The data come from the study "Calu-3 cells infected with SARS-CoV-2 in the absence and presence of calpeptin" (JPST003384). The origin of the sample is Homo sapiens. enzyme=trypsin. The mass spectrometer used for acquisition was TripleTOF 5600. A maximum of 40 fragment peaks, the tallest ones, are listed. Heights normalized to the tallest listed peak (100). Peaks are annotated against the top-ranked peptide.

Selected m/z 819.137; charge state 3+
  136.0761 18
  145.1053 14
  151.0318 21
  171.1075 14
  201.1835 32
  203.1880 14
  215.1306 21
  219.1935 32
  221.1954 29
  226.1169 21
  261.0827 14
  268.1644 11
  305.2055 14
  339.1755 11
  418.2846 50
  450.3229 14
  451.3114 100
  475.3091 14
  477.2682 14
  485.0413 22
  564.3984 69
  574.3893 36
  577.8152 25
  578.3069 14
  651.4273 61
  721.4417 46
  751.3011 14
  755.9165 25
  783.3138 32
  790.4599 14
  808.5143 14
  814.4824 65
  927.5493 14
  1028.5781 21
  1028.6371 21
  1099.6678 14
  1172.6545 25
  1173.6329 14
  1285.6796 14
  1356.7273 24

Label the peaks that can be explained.
451.3114: y1; 564.3984: y2; 814.4824: y4; 651.4273: y3; 418.2846: b1; 721.4417: b4; 574.3893: b3; 1356.7273: b11; 1028.5781: b7; 1028.6371: y6; 136.0761: Imm-Y; 475.3091: b2; 477.2682: int LYSL; 790.4599: b5-H2O; 1099.6678: y7; 1285.6796: b10

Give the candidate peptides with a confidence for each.
[+304.2054]-IGVFSYGSGLAATLYSLK[+304.2054] [confident]

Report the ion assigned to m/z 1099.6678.
m/z: 1099.6678 | Ion: y7 | Description: the last 7 residues (ATLYSLK), charge 1+